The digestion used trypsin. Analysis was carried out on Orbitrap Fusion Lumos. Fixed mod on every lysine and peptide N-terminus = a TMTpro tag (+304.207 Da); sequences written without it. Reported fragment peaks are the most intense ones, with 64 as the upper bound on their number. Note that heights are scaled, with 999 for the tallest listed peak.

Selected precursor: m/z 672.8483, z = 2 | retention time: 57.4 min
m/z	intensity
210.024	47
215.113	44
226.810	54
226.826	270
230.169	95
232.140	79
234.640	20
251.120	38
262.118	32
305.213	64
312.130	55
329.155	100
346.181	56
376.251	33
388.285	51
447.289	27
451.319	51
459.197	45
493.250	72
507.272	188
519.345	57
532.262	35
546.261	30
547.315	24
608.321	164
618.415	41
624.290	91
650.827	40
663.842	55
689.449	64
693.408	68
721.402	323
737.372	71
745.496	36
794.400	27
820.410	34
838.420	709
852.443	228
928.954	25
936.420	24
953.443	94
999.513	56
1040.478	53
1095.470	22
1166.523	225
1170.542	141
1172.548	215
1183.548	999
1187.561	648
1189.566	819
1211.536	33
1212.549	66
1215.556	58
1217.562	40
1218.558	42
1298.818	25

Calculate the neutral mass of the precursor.
1343.682 Da, from (m/z − 1.00728) × 2.

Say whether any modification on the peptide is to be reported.
Modifications to report: none.

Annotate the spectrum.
{"232.140": "y2", "346.181": "y3", "493.250": "y4", "624.290": "y5", "737.372": "y6", "838.420": "y7", "953.443": "y8", "507.272": "b2", "608.321": "b3", "721.402": "b4", "852.443": "b5", "999.513": "b6", "215.113": "y2-NH3", "329.155": "y3-NH3", "820.410": "y7-H2O", "936.420": "y8-NH3", "693.408": "a4", "663.842": "p-H2O^2+", "305.213": "tag ion"}

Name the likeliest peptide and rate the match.
SDTLMFNGR (99%)

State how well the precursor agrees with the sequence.
Error -0.6 ppm vs. calculated m/z 672.8487.